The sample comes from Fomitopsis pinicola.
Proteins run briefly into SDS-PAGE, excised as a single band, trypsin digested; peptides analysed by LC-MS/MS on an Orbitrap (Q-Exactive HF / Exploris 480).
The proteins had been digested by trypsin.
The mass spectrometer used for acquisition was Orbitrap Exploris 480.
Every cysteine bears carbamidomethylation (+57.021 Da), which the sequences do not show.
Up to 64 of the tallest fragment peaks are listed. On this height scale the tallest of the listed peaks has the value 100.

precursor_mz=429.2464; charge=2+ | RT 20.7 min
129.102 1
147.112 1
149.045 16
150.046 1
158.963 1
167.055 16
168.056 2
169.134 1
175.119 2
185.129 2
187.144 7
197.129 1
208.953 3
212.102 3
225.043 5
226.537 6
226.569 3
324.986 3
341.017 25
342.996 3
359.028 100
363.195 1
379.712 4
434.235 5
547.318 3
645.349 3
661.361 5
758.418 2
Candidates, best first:
1. VPNIASTR: 90%
PTMs: none | Molecular formula: C36H64N12O12 | Cleavages seen: 6 of 7 | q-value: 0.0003 | Protein: Cytochrome P450 (FOMPIDRAFT_1054988, S8EY90) | Residues: 120-127 | Measured neutral mass: 856.478 Da
Annotated peaks: 175.12 (y(1)), 363.20 (y(3)), 434.24 (y(4)), 547.32 (y(5)), 661.36 (y(6)), 758.42 (y(7)), 379.71 (y(7)^2), 197.13 (b(2)), 169.13 (a(2))